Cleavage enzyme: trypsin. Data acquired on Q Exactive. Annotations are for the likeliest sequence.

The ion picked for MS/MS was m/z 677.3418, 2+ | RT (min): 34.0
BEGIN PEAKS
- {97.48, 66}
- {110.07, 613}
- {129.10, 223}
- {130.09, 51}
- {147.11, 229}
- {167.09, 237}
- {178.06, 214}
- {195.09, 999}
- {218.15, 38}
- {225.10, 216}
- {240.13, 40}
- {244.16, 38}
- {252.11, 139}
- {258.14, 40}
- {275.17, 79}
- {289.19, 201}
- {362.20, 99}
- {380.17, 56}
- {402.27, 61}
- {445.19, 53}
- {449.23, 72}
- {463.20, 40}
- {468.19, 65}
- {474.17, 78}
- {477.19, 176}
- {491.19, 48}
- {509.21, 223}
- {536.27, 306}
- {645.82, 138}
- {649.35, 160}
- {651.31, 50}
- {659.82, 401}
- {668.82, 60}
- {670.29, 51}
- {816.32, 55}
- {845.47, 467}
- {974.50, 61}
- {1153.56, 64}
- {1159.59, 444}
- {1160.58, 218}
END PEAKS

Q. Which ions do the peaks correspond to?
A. 147.11 = y1, 275.17 = y2, 362.20 = y3, 449.23 = y4, 536.27 = y5, 649.35 = y6, 845.47 = y8, 1159.59 = y11, 195.09 = b2, 252.11 = b3, 380.17 = b4, 509.21 = b5, 129.10 = y1-H2O, 130.09 = y1-NH3, 258.14 = y2-NH3, 491.19 = b5-H2O, 167.09 = a2, 110.07 = imm. H

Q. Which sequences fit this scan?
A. GHGQEPVISSSQK - very strong, 99%

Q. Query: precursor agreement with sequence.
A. The error is +0.4 ppm, given a calculated m/z of 677.3415.